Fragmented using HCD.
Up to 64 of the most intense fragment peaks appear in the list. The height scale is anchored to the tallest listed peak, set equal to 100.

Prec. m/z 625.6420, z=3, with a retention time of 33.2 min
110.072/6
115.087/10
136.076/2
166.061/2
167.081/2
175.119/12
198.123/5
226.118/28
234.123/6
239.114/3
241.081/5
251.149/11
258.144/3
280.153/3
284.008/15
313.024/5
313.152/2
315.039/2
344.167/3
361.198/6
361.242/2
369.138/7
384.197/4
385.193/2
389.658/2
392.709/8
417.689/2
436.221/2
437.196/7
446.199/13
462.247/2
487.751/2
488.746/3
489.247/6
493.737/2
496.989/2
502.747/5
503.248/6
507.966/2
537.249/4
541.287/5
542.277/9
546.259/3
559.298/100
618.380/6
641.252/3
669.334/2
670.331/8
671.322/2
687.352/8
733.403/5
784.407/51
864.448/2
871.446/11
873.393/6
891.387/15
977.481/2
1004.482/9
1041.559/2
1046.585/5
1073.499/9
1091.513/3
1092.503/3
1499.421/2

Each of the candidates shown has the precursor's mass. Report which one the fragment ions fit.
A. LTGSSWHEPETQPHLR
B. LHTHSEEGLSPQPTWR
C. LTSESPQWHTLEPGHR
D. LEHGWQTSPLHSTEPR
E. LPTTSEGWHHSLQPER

B fits best.

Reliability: very high, 99%
Annotated peaks: y1 175.119, y2 361.198, y3 462.247, y4 559.298, y4²⁺ 280.153, y5 687.352, y6 784.407, y6²⁺ 392.709, y7 871.446, y7²⁺ 436.221, y9 1041.559, b2 251.149, b7²⁺ 417.689, b8 891.387, b8²⁺ 446.199, b9 1004.482, b9²⁺ 502.747, b10 1091.513, b10²⁺ 546.259, y2-NH3 344.167, y4-H2O 541.287, y4-NH3 542.277, y5-NH3 670.331, y6-NH3²⁺ 384.197, b8-H2O 873.393, b8-H2O²⁺ 437.196, b9-H2O²⁺ 493.737, b10-H2O 1073.499, b10-H2O²⁺ 537.249, internal PQ-CO 198.123, internal PQ 226.118, internal HT 239.114, internal GLS 258.144, internal SPQ 313.152, H immonium 110.072